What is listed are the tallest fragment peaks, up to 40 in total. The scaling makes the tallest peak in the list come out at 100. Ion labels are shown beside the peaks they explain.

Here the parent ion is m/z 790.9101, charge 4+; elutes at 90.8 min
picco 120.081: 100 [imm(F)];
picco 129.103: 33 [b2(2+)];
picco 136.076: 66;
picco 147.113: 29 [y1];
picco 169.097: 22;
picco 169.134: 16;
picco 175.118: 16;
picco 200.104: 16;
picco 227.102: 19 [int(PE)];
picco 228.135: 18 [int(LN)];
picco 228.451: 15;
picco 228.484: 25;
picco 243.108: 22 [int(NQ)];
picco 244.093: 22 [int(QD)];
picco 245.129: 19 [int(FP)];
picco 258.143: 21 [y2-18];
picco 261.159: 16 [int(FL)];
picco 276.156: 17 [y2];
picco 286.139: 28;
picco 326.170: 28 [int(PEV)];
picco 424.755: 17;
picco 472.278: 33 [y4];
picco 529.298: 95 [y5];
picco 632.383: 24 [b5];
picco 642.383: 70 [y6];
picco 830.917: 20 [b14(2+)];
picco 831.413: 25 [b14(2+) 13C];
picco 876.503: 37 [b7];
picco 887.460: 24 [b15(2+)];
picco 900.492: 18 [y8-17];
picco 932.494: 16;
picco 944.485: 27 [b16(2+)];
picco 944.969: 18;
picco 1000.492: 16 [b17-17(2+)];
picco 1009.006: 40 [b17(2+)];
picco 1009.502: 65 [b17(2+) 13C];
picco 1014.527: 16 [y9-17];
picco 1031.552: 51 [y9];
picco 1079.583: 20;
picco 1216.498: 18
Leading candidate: KKEVFPFPEVSQDELNEINQFLGPVEK
ID confidence: 0.99
Modified residues: none | Molecular formula: C145H222N34O45 | Explained intensity: 75% | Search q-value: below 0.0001 | Precursor neutral mass: 3159.611 Da

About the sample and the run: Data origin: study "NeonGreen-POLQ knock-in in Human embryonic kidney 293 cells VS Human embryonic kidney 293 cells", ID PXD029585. The sample originates from Homo sapiens. Nuclear extracts (5 mg) immunoprecipitated with mNeonGreen-Trap magnetic agarose beads, on-bead trypsin/LysC digestion, C18 StageTip desalting; label-free nanoLC-MS/MS on Orbitrap Exploris 480. Sample conditions: strain: HEK-293T; material: nuclear extract; extract: mNeonGreen-Trap immunoprecipitation. Digestion protease: trypsin. MS/MS on Orbitrap Exploris 480, fragmentation by HCD.